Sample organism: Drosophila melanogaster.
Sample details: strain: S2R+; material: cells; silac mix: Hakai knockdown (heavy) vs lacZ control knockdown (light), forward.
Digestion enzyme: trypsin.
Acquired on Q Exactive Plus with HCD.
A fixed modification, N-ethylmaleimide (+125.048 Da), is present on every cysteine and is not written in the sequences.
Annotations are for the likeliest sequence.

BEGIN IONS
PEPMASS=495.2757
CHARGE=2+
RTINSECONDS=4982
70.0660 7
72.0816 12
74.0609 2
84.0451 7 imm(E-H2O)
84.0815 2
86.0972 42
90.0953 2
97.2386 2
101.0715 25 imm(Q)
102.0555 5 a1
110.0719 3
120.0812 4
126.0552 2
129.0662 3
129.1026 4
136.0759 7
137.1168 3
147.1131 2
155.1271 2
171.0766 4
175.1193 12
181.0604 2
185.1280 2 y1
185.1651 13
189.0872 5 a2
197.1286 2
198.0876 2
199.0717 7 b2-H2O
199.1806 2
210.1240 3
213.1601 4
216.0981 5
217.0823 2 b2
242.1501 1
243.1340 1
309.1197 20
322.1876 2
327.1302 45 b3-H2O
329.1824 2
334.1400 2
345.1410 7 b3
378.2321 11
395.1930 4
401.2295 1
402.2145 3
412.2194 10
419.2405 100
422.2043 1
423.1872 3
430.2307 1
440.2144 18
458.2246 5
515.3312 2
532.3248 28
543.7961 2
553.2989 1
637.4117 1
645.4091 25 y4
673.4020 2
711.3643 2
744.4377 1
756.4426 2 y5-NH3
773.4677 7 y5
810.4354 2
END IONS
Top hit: ESQR(+10.01)QR(+10.01)R(+10.01), very likely
Molecular formula: C18[13C]18H66N6[15N]12O13; Theoretical neutral mass: 988.5305 Da; Explained intensity: 27%; Bond coverage: 3 of 6; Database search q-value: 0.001; Protein's organism: Drosophila melanogaster